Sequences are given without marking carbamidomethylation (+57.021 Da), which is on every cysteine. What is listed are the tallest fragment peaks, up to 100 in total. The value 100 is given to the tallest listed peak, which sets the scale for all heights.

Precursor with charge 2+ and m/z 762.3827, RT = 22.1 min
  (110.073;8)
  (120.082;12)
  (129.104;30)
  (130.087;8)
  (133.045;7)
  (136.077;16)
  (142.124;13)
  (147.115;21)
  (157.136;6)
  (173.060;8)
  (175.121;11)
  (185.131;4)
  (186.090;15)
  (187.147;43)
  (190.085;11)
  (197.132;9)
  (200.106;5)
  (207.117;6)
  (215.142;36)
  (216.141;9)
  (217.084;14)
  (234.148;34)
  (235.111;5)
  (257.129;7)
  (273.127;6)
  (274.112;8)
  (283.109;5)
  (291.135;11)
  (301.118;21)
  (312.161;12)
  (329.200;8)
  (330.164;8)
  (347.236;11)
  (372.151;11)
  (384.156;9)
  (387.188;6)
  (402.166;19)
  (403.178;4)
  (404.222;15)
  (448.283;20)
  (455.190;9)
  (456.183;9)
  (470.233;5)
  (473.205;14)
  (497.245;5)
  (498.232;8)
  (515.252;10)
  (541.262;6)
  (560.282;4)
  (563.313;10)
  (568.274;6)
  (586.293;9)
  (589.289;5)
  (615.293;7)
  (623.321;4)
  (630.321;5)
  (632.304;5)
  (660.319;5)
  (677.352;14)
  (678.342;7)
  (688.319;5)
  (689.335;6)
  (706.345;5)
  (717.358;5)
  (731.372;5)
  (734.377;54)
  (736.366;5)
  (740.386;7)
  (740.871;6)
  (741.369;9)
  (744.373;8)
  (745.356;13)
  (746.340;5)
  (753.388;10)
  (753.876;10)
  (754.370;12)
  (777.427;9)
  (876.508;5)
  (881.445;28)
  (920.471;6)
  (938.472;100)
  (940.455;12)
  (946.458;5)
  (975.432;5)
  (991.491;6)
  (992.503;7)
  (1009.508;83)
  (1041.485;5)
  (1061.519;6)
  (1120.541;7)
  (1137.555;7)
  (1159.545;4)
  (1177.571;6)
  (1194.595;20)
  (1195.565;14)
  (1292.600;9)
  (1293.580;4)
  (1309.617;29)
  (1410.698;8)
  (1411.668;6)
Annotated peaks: 147.115 (y1+) | 234.148 (y2+) | 347.236 (y3+) | 448.283 (y4+) | 563.313 (y5+) | 677.352 (y6+) | 734.377 (y7+) | 881.445 (y8+) | 938.472 (y9+) | 1009.508 (y10+) | 1137.555 (y11+) | 1194.595 (y12+) | 1309.617 (y13+) | 215.142 (b2+) | 330.164 (b3+) | 387.188 (b4+) | 515.252 (b5+) | 586.293 (b6+) | 129.104 (y1-H2O+) | 130.087 (y1-NH3+) | 660.319 (y6-NH3+) | 717.358 (y7-NH3+) | 920.471 (y9-H2O+) | 991.491 (y10-H2O+) | 1120.541 (y11-NH3+) | 560.282 (y11-H2O++) | 1177.571 (y12-NH3+) | 589.289 (y12-NH3++) | 1292.600 (y13-NH3+) | 197.132 (b2-H2O+) | 312.161 (b3-H2O+) | 497.245 (b5-H2O+) | 498.232 (b5-NH3+) | 568.274 (b6-H2O+) | 187.147 (a2+) | 753.388 (precursor-H2O++) | 753.876 (precursor-NH3++) | 173.060 (int. DG) | 186.090 (int. GQ) | 200.106 (int. QA) | 217.084 (int. TD) | 257.129 (int. GQA) | 301.118 (int. DGQ) | 402.166 (int. TDGQ) | 120.082 (imm(F)) | 992.503 (y10-H2O+ isotope)
Suggested sequence: ITDGQAGFGNDTLSK
Estimated confidence: almost certain, 99%
Molecular formula: C64H102N18O25
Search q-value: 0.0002
Protein: YTH domain-containing family protein 3 (YTHDF3, Q7Z739)
Position in protein: 166-180
Species: Homo sapiens
Observed mass: 1522.751 Da

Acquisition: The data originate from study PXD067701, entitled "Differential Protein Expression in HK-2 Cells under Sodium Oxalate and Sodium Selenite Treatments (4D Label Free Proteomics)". Species of origin: Homo sapiens. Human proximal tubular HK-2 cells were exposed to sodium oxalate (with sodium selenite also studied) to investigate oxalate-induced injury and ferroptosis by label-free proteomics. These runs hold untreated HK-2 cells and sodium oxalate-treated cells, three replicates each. Sample details: strain: HK-2; material: cells. Protein digestion was performed with trypsin. The peptide ions were fragmented by HCD; the mass spectrometer was Q Exactive.